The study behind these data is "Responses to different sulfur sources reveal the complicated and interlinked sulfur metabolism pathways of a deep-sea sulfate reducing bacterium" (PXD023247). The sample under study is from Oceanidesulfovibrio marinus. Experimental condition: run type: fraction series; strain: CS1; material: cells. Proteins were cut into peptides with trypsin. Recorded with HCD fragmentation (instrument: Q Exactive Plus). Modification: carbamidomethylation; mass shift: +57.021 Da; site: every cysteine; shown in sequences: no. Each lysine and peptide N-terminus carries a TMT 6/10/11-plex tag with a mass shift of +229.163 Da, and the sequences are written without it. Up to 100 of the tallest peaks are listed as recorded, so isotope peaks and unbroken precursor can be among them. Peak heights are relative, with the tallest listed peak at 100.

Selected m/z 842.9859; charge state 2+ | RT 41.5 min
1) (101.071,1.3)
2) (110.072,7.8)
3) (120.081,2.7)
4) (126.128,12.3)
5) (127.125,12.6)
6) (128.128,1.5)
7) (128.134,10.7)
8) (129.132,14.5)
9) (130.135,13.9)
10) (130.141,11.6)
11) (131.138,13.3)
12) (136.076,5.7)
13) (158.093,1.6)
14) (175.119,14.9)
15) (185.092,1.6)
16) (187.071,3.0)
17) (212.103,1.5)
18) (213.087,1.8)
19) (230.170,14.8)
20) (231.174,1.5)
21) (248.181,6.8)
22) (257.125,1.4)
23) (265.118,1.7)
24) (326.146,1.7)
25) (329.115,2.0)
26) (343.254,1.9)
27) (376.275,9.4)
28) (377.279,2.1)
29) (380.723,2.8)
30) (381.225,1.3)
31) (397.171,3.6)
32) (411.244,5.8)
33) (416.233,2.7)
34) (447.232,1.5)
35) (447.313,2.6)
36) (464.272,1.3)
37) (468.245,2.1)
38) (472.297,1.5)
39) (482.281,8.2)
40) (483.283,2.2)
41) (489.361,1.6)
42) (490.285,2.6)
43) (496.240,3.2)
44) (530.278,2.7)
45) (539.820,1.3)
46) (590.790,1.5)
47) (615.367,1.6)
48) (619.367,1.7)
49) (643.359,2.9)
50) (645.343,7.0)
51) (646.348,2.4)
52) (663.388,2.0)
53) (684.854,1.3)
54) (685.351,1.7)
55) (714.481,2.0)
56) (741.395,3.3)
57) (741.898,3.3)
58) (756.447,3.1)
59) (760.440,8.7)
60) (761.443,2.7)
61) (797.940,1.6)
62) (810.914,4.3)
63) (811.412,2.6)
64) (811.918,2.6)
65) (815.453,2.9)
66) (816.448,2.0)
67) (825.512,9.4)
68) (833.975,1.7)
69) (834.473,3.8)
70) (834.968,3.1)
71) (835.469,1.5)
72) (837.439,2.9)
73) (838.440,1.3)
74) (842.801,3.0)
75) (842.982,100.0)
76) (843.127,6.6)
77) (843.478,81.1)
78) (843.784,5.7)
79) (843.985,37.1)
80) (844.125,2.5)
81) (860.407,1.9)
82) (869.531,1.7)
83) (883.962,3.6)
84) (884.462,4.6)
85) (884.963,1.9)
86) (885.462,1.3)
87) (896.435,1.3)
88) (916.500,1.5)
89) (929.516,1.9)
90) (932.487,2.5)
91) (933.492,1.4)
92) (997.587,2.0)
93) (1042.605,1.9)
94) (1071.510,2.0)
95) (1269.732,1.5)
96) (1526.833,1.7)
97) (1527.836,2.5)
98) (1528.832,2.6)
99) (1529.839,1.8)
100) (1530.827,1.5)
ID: GENILLQIQAGSGR (high)
Modifications: only the fixed ones | Calculated mass: 1683.9471 Da | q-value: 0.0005 | Observed mass: 1683.957 Da | Stretches of unproven order: G1-E2, I8-Q9, A10-G13
Marked peaks: {"101.071": "Imm-Q", "126.128": "reporter ion", "127.125": "reporter ion", "128.128": "reporter ion", "128.134": "reporter ion", "129.132": "reporter ion", "130.135": "reporter ion", "130.141": "reporter ion", "131.138": "reporter ion", "158.093": "y1-17", "175.119": "y1", "230.170": "whole tag", "231.174": "whole tag iso1", "416.233": "b2", "447.232": "y5", "530.278": "b3", "615.367": "a4", "643.359": "b4", "756.447": "b5", "833.975": "prec-18(2+)", "834.473": "prec-17(2+)", "834.968": "prec-17(2+) iso1", "835.469": "prec-17(2+) iso2", "842.982": "prec(2+)", "843.478": "prec(2+) iso1", "843.985": "prec(2+) iso2", "869.531": "b6", "929.516": "y9", "997.587": "b7", "1042.605": "y10", "1269.732": "y12"}